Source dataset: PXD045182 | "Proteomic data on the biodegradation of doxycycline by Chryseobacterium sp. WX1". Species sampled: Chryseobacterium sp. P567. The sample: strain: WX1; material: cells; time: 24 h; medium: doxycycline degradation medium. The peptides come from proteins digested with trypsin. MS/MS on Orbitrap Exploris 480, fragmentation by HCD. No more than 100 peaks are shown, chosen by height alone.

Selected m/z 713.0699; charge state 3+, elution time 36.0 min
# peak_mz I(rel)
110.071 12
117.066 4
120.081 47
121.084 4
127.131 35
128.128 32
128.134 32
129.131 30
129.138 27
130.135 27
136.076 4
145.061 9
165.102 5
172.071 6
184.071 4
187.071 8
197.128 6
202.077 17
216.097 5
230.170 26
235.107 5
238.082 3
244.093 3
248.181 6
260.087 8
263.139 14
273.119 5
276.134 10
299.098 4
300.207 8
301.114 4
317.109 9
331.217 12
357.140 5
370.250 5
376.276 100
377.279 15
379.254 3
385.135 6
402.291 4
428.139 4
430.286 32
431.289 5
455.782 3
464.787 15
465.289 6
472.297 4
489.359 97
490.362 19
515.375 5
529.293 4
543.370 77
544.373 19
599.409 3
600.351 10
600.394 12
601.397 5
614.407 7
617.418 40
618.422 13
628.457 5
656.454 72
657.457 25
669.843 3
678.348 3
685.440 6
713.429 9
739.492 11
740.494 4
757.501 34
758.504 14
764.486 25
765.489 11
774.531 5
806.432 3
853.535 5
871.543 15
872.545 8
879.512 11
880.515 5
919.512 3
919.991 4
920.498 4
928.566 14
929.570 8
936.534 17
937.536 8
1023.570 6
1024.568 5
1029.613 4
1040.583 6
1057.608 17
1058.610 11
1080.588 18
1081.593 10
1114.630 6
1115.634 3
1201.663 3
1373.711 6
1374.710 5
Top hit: [TMT6plex]-TVLLTNGEGSGDFQLK[TMT6plex]
Chance of being right: 0.99
Mods: a TMT 6/10/11-plex tag on the N-terminus and a TMT 6/10/11-plex tag on K16; Elemental formula: C89[13C]8H159N21[15N]2O30; Monoisotopic mass: 2136.1832 Da; Cleavages seen: 15 of 15; Residues the ladder does not order: none
Fragment assignments: GS-CO internal at 117.066, immonium F at 120.081, immonium F isotope at 121.084, reporter at 127.131, reporter at 128.128, reporter at 128.134, reporter at 129.131, reporter at 129.138, reporter at 130.135, GS internal at 145.061, NG internal at 172.071, GE internal at 187.071, TN internal at 216.097, whole tag at 230.170, GEG internal at 244.093, SGD internal at 260.087, TNG internal at 273.119, FQ internal at 276.134, NGE internal at 301.114, GSGD internal at 317.109, b1 at 331.217, y1 at 376.276, y1 isotope at 377.279, a2 at 402.291, b2 at 430.286, b2 isotope at 431.289, y2 at 489.359, y2 isotope at 490.362, a3 at 515.375, b3 at 543.370, b3 isotope at 544.373, y3-H2O at 599.409, y3-NH3 at 600.394, y3-NH3 isotope at 601.397, y3 at 617.418, y3 isotope at 618.422, a4 at 628.457, b4 at 656.454, b4 isotope at 657.457, b5-H2O at 739.492, b5-H2O isotope at 740.494, b5 at 757.501, b5 isotope at 758.504, y4 at 764.486, y4 isotope at 765.489, b6-H2O at 853.535, b6 at 871.543, b6 isotope at 872.545, y5 at 879.512, y5 isotope at 880.515, y6-NH3 at 919.512, b7 at 928.566, b7 isotope at 929.570, y6 at 936.534, y6 isotope at 937.536, y7 at 1023.570, y7 isotope at 1024.568, a8 at 1029.613, b8-NH3 at 1040.583, b8 at 1057.608, b8 isotope at 1058.610, y8 at 1080.588, y8 isotope at 1081.593, b9 at 1114.630, b9 isotope at 1115.634, b10 at 1201.663, b12 at 1373.711, b12 isotope at 1374.710